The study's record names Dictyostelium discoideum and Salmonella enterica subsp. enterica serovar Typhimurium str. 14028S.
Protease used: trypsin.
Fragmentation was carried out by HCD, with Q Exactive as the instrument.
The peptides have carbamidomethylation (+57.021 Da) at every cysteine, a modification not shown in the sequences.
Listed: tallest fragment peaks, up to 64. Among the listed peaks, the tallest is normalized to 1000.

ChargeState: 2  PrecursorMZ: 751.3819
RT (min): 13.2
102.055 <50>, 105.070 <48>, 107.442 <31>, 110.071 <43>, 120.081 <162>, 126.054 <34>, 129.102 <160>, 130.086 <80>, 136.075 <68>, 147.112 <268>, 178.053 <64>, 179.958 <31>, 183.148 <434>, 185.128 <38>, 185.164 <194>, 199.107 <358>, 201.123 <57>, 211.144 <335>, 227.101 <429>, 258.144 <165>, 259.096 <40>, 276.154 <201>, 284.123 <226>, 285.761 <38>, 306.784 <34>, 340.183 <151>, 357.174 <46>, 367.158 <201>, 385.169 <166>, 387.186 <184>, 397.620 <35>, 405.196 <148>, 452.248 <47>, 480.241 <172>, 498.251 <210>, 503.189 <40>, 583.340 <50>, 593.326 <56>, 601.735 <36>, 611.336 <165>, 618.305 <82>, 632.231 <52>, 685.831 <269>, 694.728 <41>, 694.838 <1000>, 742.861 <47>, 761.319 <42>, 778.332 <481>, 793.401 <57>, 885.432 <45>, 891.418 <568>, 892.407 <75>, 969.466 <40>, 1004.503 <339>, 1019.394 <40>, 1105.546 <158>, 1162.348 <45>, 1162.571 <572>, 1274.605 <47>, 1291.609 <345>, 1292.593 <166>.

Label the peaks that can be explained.
y1 (147.112), y2 (276.154), y3 (405.196), y5 (618.305), y6 (778.332), y7 (891.418), y8 (1004.503), y9 (1105.546), y10 (1162.571), y11 (1291.609), y12++ (694.838), b2 (211.144), b3 (340.183), b5 (498.251), b6 (611.336), y1-H2O (129.102), y1-NH3 (130.086), y2-H2O (258.144), y3-H2O (387.186), y12-H2O++ (685.831), b5-H2O (480.241), b6-H2O (593.326), a2 (183.148), a6 (583.340), p-NH3++ (742.861), internal-PE-CO (199.107), internal-PE (227.101), internal-PEG (284.123), internal-PEGT (385.169), internal-CNVE (503.189), imm. E (102.055)

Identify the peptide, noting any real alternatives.
LPEGTIICNVEEK
Match confidence: 99%
Other possibilities: none found